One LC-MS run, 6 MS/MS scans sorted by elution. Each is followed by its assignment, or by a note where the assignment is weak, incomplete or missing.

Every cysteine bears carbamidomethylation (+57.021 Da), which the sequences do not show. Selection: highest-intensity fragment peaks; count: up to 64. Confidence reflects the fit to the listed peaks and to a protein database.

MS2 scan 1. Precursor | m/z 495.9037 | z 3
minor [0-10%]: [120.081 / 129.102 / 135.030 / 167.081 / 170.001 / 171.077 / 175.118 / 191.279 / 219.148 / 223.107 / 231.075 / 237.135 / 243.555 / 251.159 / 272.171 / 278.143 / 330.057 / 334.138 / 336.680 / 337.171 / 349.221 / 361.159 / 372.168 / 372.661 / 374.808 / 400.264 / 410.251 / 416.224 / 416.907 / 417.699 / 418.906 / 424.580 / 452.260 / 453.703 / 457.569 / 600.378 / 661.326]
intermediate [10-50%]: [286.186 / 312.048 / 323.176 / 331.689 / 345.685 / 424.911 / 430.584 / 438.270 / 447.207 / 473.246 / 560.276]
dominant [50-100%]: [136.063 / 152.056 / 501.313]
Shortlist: {"QRGS[Phospho]LS[Phospho]PVTKPR": "good"}
Identified fragments:
175.118  y1
272.171  y2
400.264  y3
501.313  y4
251.159  y4++
600.378  y5
349.221  y6++

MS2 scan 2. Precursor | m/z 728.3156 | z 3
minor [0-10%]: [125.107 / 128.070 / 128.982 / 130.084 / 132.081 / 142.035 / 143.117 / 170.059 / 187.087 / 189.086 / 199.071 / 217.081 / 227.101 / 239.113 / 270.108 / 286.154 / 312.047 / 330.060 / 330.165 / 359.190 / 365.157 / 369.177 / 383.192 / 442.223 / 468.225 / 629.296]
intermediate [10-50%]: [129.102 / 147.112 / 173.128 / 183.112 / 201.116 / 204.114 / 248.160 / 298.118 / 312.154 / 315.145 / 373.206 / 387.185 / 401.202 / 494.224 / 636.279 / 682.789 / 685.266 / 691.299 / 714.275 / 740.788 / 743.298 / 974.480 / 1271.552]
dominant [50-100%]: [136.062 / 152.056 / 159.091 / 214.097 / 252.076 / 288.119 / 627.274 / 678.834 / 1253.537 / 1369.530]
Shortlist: {"LSEAVWQPEEHYSSS[Phospho]PEK": "tentative", "LSEAVWQPEEHYS[Phospho]SSPEK": "speculative", "LSEAVWQPEEHYSS[Phospho]SPEK": "speculative"}
Too few site-determining ions to place the modification firmly.
Identified fragments, assuming the first:
147.112  y1
373.206  y3
714.275  y6
1369.530  y11
685.266  y11++
330.165  b3
401.202  b4
129.102  y1-H2O
130.084  y1-NH3
442.223  y4-H3PO4
1271.552  y11-H3PO4
636.279  y11-H3PO4++
740.788  y12-NH3++
183.112  b2-H2O
312.154  b3-H2O
383.192  b4-H2O
173.128  a2
270.108  int SEA-H2O
288.119  int SEA
387.185  int SEAV
743.298  int PEEHYS
159.091  immonium W

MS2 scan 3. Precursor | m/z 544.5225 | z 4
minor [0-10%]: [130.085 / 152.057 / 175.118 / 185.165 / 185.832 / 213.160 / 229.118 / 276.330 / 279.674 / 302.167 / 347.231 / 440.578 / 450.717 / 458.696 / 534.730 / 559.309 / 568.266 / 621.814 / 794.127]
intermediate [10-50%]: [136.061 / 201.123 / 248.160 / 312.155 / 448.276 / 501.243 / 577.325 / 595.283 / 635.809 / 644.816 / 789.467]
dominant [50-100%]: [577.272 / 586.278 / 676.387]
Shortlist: {"LSGGHS[Phospho]LHETSTVLVETVTK": "fair", "LSGGHSLHET[Phospho]STVLVETVTK": "speculative", "LSGGHSLHETS[Phospho]TVLVETVTK": "speculative"}
Too few site-determining ions to place the modification firmly.
Identified fragments, assuming the first:
248.160  y2
347.231  y3
448.276  y4
577.325  y5
676.387  y6
789.467  y7
201.123  b2
130.085  y1-NH3
559.309  y5-H2O
450.717  b9-H3PO4++
501.243  b10-H3PO4++
595.283  b12-H3PO4++
644.816  b13-H3PO4++
185.165  int VL-CO
213.160  int VL
229.118  int VE

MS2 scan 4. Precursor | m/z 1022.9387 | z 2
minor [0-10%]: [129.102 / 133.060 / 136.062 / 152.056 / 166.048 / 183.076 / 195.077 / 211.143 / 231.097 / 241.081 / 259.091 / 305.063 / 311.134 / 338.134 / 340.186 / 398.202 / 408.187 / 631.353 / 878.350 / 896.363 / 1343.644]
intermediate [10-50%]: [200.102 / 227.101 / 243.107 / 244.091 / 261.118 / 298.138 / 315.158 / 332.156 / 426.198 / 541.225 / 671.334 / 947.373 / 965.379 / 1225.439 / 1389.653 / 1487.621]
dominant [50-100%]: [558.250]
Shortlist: {"EEEEEIHS[Phospho]PTLLPEAQN": "good", "EEEEEIHSPT[Phospho]LLPEAQN": "speculative"}
Too few site-determining ions to place the modification firmly.
Identified fragments, assuming the first:
133.060  y1
261.118  y2
332.156  y3
558.250  y5
671.334  y6
259.091  b2
896.363  b7
1487.621  b12
243.107  y2-H2O
244.091  y2-NH3
541.225  y5-NH3
241.081  b2-H2O
878.350  b7-H2O
965.379  b8-H3PO4
1389.653  b12-H3PO4
231.097  a2
200.102  int AQ
211.143  int LP
227.101  int PE
298.138  int PEA
305.063  int HS[Phospho]
340.186  int LPE
426.198  int PEAQ

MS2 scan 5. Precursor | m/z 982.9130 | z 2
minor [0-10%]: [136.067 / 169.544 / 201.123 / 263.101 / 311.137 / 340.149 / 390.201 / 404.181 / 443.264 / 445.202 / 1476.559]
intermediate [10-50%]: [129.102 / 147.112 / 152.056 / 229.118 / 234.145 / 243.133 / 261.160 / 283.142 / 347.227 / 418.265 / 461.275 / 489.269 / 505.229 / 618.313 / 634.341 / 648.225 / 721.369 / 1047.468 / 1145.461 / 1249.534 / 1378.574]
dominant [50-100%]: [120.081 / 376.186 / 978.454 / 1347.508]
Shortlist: {"LDFIESDS[Phospho]PCSSEALSK": "firm"}
Identified fragments:
147.112  y1
234.145  y2
347.227  y3
418.265  y4
634.341  y6
721.369  y7
978.454  y9
1145.461  y10
1347.508  y12
1476.559  y13
229.118  b2
376.186  b3
489.269  b4
618.313  b5
129.102  y1-H2O
1047.468  y10-H3PO4
1249.534  y12-H3PO4
1378.574  y13-H3PO4
201.123  a2
461.275  a4
243.133  int IE
261.160  int FI
263.101  int DF
390.201  int FIE
505.229  int DFIE
120.081  immonium F

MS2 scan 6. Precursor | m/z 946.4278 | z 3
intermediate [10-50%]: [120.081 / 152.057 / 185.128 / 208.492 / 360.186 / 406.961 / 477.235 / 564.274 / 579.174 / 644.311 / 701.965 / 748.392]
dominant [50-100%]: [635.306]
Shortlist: {"IAQPSM[Oxidation]TAS[Phospho]PQTEEFFDLIASSQSR": "tentative", "IAQPS[Phospho]M[Oxidation]TASPQTEEFFDLIASSQSR": "speculative", "IAQPSM[Oxidation]TASPQT[Phospho]EEFFDLIASSQSR": "speculative", "IAQPSM[Oxidation]T[Phospho]ASPQTEEFFDLIASSQSR": "speculative"}
Too few site-determining ions to place the modification firmly.
Identified fragments, assuming the first:
477.235  y4
564.274  y5
635.306  y6
748.392  y7
185.128  b2
644.311  b6
120.081  immonium F

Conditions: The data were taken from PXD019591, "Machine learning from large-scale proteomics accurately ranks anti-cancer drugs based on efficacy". The sample derives from Homo sapiens. The sample: material: cancer cell line. Proteins were digested with trypsin. MS/MS acquired on Q Exactive Plus.